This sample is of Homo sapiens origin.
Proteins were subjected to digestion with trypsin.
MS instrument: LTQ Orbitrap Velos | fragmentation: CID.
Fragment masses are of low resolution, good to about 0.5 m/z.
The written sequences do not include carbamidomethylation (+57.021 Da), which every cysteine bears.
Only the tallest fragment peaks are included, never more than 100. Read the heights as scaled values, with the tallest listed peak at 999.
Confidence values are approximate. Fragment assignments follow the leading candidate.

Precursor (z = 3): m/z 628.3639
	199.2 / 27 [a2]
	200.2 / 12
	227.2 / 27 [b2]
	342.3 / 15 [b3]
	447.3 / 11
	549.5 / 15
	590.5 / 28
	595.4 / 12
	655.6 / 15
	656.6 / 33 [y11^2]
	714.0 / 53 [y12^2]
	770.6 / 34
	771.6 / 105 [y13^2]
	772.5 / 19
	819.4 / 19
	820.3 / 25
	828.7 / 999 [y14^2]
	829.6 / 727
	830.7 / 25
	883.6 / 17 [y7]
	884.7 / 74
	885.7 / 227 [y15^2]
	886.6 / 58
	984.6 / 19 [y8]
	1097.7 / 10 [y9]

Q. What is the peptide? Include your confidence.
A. ILDDDTIITTLENLK(+4)R(+6), 0.99

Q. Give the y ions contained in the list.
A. y7, y8, y9, y11, y12, y13, y14 and y15.